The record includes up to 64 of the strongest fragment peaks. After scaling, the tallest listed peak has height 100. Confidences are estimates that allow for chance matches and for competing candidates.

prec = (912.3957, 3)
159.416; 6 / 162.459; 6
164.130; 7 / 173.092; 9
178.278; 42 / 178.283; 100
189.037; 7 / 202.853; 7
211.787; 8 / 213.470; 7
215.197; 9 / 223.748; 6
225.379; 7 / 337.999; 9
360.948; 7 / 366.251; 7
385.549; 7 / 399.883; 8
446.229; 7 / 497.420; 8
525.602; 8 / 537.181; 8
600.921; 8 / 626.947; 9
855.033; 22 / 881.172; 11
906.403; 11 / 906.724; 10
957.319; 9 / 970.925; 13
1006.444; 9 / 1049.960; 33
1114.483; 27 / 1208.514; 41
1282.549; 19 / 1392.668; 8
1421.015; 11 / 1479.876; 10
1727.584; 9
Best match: TAFGMESAESAEENRSDQESFGEVK - 0.90
PTMs: none | Calculated mass: 2734.1664 Da | Matched intensity: 32% | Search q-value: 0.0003 | Protein match: Uncharacterized protein YpgR (ypgR, P54169) | Location: 81-105 | Taxon: Bacillus subtilis | Neutral mass: 2734.165 Da | Order not fixed by the main ion series: T1-A2, G4-M5, S10-K25
Interpreted peaks:
159.416; 6 [?] / 162.459; 6 [?]
164.130; 7 [?] / 173.092; 9 [b2]
178.278; 42 [?] / 178.283; 100 [?]
189.037; 7 [?] / 202.853; 7 [?]
211.787; 8 [?] / 213.470; 7 [?]
215.197; 9 [?] / 223.748; 6 [?]
225.379; 7 [?] / 337.999; 9 [?]
360.948; 7 [?] / 366.251; 7 [?]
385.549; 7 [?] / 399.883; 8 [?]
446.229; 7 [?] / 497.420; 8 [?]
525.602; 8 [?] / 537.181; 8 [?]
600.921; 8 [?] / 626.947; 9 [?]
855.033; 22 [y23³⁺] / 881.172; 11 [?]
906.403; 11 [y16²⁺] / 906.724; 10 [precursor-NH3³⁺]
957.319; 9 [?] / 970.925; 13 [y17²⁺]
1006.444; 9 [y18²⁺] / 1049.960; 33 [y19²⁺]
1114.483; 27 [y20²⁺] / 1208.514; 41 [y22²⁺]
1282.549; 19 [?] / 1392.668; 8 [?]
1421.015; 11 [?] / 1479.876; 10 [?]
1727.584; 9 [?]

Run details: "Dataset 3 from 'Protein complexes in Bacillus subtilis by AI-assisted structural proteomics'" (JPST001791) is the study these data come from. Species: Bacillus subtilis subsp. subtilis str. 168. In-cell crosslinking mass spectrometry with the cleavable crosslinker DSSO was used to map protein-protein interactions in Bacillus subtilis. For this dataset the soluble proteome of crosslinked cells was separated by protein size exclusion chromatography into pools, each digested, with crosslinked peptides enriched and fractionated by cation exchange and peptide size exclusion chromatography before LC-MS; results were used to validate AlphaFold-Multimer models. Recorded for this sample: strain: 168; material: cells, soluble proteome; treatment: in-cell crosslinking with DSSO; extract: crosslinked peptides enriched by cation exchange and size exclusion chromatography. The peptides come from proteins digested with trypsin. Spectra were acquired on Orbitrap Fusion Lumos.